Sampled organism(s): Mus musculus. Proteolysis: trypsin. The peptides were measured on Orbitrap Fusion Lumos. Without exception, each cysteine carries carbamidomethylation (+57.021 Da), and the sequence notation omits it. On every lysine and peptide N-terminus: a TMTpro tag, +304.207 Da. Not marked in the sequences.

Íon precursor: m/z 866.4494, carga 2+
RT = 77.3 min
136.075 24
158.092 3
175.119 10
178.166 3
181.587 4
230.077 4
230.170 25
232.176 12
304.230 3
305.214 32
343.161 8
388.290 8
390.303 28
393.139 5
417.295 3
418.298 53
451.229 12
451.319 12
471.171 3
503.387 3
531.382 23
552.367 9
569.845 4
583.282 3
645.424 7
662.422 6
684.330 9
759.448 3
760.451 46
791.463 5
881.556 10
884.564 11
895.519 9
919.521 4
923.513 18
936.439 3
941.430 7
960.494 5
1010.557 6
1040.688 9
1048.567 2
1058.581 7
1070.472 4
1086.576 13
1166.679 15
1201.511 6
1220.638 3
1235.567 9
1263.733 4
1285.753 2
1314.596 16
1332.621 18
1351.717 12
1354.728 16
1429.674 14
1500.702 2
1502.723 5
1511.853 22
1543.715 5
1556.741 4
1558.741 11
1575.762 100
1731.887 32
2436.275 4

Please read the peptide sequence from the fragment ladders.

Precursor record: m/z 866.4494 | charge 2+ | neutral mass 1730.884 Da.

From the C-terminus, the y series, with water plus one proton (19.018) as its origin:
y1 175.119: +156.101 = R
y 583.282: +408.163 = unidentified residues
y 684.330: +101.048 = T
y 941.430: +257.100 = possibly A + W, or C(+57.02) + P, or E + Q (order not shown)
y 1070.472: +129.042 = E
y 1201.511: +131.039 = M
y 1314.596: +113.085 = L/I
The last y ion falls 417.30 short of MH+, which corresponds to L/I with the terminal +304.21

b series, N-terminal end first, starting from the mass of a proton (1.007):
b1 418.298: +417.291 = L/I with the terminal +304.21
b2 531.382: +113.084 = L/I
b3 662.422: +131.040 = M
b4 791.463: +129.041 = E
b5 919.521: +128.058 = Q
b6 1048.567: +129.046 = E

Result: LLMEQET<408.163>R, incomplete where a mass is shown. L is written for L/I.

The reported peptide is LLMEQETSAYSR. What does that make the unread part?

SAYS weighs 408.164, for the gap of 408.163.
Peptide mass: 1730.883 Da (calculated).

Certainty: 0.99
Assigned peaks: 136.075 Imm-Y, 158.092 y1-NH3, 175.119 y1, 305.214 cleaved tag, 390.303 a1, 418.298 b1, 503.387 a2, 531.382 b2, 583.282 y5, 662.422 b3, 684.330 y6, 791.463 b4, 919.521 b5, 941.430 y8, 1048.567 b6, 1070.472 y9, 1201.511 y10, 1314.596 y11, 1731.887 p
Apparently also in the isolation window: KWENPPPSNAGLEDFER (3+), giving 451.229 y3, 936.439 y8, 1166.679 b4, 1263.733 b5